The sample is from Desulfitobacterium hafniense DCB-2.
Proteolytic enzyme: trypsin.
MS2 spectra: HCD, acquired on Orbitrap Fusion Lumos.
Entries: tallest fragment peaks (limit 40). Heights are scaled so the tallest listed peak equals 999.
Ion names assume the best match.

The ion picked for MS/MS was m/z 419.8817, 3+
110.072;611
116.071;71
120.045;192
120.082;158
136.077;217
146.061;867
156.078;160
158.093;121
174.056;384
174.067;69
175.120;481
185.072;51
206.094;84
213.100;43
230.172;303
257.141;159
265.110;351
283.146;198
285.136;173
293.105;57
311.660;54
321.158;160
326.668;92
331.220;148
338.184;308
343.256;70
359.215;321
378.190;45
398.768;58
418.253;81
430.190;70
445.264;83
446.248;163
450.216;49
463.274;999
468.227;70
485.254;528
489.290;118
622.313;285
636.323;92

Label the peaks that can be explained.
175.120 = y1 +R | 338.184 = y2 +Y | 485.254 = y3 +F | 622.313 = y4 +H | 311.660 = y4^2 | 450.216 = y6^2 +SW(+3.99) | 359.215 = b1 +(+229.16)-E | 446.248 = b2 +S | 636.323 = b3 +W(+3.99) | 158.093 = y1-NH3 | 321.158 = y2-NH3 | 468.227 = y3-NH3 | 378.190 = b4-H2O^2 | 331.220 = a1 | 418.253 = a2 | 257.141 = internal HF-CO | 285.136 = internal HF | 110.072 = imm H | 120.082 = imm F | 136.077 = imm Y | 230.172 = cleaved tag

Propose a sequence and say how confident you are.
1. (+229.16)-ESW(+3.99)HFYR	0.90

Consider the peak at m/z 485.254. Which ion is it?
It is y3 at m/z 485.254: the last 3 residues (FYR), charge 1+.

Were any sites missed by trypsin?
No missed sites.

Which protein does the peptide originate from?
Zinc-ribbon domain-containing protein (Dhaf_0793, B8FWX0), residues 219 to 225.